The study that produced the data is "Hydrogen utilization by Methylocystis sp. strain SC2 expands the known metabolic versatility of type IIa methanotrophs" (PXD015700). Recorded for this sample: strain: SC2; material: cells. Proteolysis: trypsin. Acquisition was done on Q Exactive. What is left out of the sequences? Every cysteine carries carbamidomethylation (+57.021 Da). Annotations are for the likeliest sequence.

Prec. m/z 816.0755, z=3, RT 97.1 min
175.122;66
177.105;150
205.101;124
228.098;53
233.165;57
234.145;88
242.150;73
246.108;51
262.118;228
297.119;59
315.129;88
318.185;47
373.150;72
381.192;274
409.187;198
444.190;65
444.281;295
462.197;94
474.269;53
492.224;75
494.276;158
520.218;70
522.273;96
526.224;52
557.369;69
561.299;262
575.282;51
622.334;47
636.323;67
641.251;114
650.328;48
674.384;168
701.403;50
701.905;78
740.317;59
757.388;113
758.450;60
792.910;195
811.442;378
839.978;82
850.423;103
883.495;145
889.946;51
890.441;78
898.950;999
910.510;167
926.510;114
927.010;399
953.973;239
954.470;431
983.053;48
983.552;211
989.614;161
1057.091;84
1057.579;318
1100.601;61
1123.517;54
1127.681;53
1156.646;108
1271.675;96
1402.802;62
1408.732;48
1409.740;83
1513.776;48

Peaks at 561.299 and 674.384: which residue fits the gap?
It works out to 113.085, which fits leucine or isoleucine (L/I) (residue mass 113.084).

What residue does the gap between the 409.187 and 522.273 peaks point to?
The difference is 113.086, which corresponds to leucine or isoleucine (L/I), residue mass 113.084.

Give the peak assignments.
IQ internal = 242.150; b3+ = 262.118; a4+ = 381.192; b4+ = 409.187; y4+ = 474.269; a5+ = 494.276; b5+ = 522.273; PDAGGQ internal = 526.224; y5+ = 561.299; a6+ = 622.334; b6+ = 650.328; y6+ = 674.384; y14++ = 757.388; y15++ = 792.910; y7+ = 811.442; y16++ = 850.423; y17-H2O++ = 889.946; y17-NH3++ = 890.441; y17++ = 898.950; y8+ = 910.510; y18-H2O++ = 953.973; y18-NH3++ = 954.470; y9+ = 1057.579; y10+ = 1156.646; y11+ = 1271.675; y14+ = 1513.776

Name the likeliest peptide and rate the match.
GFGFIQPDAGGQDVFVHISAVER
Probability: 99%
Likely interfering peptide: SGTSFLSSYIFQHPHVVLPLSK, charge 3, m/z 815.44; its peaks: y2+ = 234.145; b3+ = 246.108; y4+ = 444.281; y5+ = 557.369; y9+ = 989.614